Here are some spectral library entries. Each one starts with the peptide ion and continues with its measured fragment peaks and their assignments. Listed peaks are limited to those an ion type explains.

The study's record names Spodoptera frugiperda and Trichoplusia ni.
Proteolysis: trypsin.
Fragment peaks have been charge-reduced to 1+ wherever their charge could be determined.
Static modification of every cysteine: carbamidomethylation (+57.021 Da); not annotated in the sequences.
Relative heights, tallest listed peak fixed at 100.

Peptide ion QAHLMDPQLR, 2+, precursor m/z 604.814
110.072 [42] "Imm-H"
158.092 [4] "y1-NH3"
172.108 [4] "a2"
175.119 [27] "y1"
182.092 [11] "b2-H2O"
183.077 [3] "b2-NH3"
200.103 [3] "b2"
209.104 [4] "int AH"
213.087 [4] "int DP"
223.155 [11] "int HL-CO"
226.119 [7] "int PQ"
251.151 [13] "int HL"
319.151 [7] "b3-H2O"
320.135 [22] "b3-NH3"
337.161 [11] "b3"
433.219 [7] "b4-NH3"
454.232 [5] "int DPQL"
496.289 [6] "y4-NH3"
497.219 [8] "int HLMD"
513.315 [100] "y4"
628.344 [4] "y5"
678.303 [3] "b6-H2O"
679.291 [5] "b6-NH3"
759.382 [17] "y6"
872.465 [18] "y7"
1009.525 [15] "y8"
Conf.: very high

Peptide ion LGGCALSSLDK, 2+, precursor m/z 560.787
129.102 [58] "y1-H2O"
130.086 [57] "y1-NH3"
133.043 [36] "Imm-C(cam)"
143.118 [25] "a2"
147.113 [72] "y1"
171.113 [64] "b2"
173.129 [9] "int LS-CO"
185.129 [11] "int AL"
201.123 [13] "int LS"
218.060 [15] "int GC"
228.134 [20] "b3"
232.075 [10] "int CA"
262.140 [48] "y2"
275.081 [20] "int GGC"
289.096 [16] "int GCA"
346.118 [19] "int GGCA"
375.225 [20] "y3"
403.182 [10] "int SSLD"
431.207 [11] "a5"
459.201 [15] "b5"
462.256 [40] "y4"
549.288 [90] "y5"
662.373 [61] "y6"
733.412 [70] "y7"
893.441 [19] "y8"
950.461 [36] "y9"
1007.482 [100] "y10"
Conf.: very high

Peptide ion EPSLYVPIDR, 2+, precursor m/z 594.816
136.076 [93] "Imm-Y"
158.092 [2] "y1-NH3"
173.128 [31] "int SL-CO"
175.119 [44] "y1"
183.149 [7] "int PI-CO"
185.092 [4] "int PS"
199.108 [7] "a2"
201.123 [8] "int SL"
209.092 [15] "b2-H2O"
211.144 [4] "int PI"
227.102 [3] "b2"
229.118 [3] "int ID"
249.160 [39] "int LY-CO"
273.118 [4] "y2-NH3"
277.154 [9] "int LY"
290.145 [4] "y2"
296.124 [24] "b3-H2O"
326.170 [4] "int PID"
403.230 [3] "y3"
409.208 [34] "b4-H2O"
483.257 [14] "y4-NH3"
500.282 [100] "y4"
572.272 [4] "b5-H2O"
599.350 [43] "y5"
762.413 [62] "y6"
875.497 [10] "y7"
962.529 [22] "y8"
Conf.: very high